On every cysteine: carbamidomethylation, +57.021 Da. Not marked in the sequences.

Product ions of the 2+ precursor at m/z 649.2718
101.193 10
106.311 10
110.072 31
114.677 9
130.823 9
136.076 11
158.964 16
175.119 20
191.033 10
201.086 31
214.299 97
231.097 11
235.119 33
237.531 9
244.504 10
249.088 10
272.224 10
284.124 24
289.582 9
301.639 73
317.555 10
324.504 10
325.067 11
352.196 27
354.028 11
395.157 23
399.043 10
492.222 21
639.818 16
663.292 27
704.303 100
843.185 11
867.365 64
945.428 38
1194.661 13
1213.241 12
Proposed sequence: EATEYPDAGGCK
Match probability: 90%
Close rivals: none
Mods: only the fixed ones
Elemental formula: C53H80N14O22S
Theoretical neutral mass: 1296.5292 Da
Mass error: -0.1 ppm
Explained intensity: 29%
Backbone bonds with an ion: 4 of 11
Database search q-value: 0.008
Stretches of unproven order: E1-A2, T3-E4, P6-D7, A8-K12
Ion assignments:
101.193 10 ?
106.311 10 ?
110.072 31 ?
114.677 9 ?
130.823 9 ?
136.076 11 imm. Y
158.964 16 ?
175.119 20 ?
191.033 10 ?
201.086 31 b2
214.299 97 ?
231.097 11 ?
235.119 33 ?
237.531 9 ?
244.504 10 ?
249.088 10 ?
272.224 10 ?
284.124 24 b3-H2O
289.582 9 ?
301.639 73 ?
317.555 10 ?
324.504 10 ?
325.067 11 ?
352.196 27 ?
354.028 11 ?
395.157 23 ?
399.043 10 ?
492.222 21 y5
639.818 16 ?
663.292 27 ?
704.303 100 y7
843.185 11 ?
867.365 64 y8
945.428 38 ?
1194.661 13 ?
1213.241 12 ?

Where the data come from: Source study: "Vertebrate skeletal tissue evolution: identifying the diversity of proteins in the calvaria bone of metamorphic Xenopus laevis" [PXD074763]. The sample originates from Xenopus laevis. Sample conditions: material: calvaria bone (frontoparietal); time: stage NF60 (metamorphic tadpole). enzyme=trypsin. Instrument for these spectra: Q Exactive HF-X. The peak lists were processed by MaxQuant, which moves fragments of known charge to their 1+ m/z.